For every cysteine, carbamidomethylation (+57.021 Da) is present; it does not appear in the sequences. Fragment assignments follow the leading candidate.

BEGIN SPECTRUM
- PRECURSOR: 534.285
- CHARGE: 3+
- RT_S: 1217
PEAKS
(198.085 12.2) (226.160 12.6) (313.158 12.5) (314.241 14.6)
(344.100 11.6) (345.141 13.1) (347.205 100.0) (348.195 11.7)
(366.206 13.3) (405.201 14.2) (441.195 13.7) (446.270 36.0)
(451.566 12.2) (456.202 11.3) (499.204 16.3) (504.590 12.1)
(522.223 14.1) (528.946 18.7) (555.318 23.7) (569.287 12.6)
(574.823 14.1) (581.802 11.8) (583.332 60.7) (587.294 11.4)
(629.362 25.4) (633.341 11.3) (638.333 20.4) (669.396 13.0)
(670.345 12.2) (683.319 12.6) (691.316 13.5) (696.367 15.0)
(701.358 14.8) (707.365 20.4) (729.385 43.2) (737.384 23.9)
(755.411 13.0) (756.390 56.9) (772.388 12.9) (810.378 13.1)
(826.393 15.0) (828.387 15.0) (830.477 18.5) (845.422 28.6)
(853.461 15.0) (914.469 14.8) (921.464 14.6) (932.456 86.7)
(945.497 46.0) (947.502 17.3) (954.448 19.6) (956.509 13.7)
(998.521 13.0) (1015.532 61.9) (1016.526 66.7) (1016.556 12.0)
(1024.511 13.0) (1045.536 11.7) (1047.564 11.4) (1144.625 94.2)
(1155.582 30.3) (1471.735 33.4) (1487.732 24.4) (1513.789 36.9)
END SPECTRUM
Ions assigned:
- y3, 347.21
- y4, 446.27
- y5, 583.33
- y7, 845.42
- y8, 932.46
- y9, 1045.54
- y10^2, 587.29
- b6, 669.40
- b10, 1155.58
- y7-17, 828.39
- b10-18^2, 569.29
Likeliest peptide: KPTTQISDFHVATR, 99%
Modifications: none | Chemical formula: C70H113N21O22 | Monoisotopic mass: 1599.8369 Da | Matched intensity: 27% | Bond coverage: 7 of 13 | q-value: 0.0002 | Protein: Beta-galactosidase (lacZ, P00722) | Location: 218-231 | Taxon: Escherichia coli | Neutral mass: 1599.833 Da | Residues whose order the peaks leave open: K1-T4, D8-F9, A12-R14

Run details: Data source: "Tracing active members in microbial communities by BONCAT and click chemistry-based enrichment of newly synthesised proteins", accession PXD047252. The study covers Saccharomyces cerevisiae and Escherichia coli str. K-12 substr. W3110. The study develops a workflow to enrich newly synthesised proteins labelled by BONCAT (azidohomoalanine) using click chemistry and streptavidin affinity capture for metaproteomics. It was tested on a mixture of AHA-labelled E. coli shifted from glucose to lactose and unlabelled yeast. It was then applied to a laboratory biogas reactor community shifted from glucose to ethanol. Conditions of this sample: extract: newly synthesised protein eluate (amino acid-blocked streptavidin beads). The peptides result from digestion with trypsin. Instrument: Bruker Daltonics timsTOF series.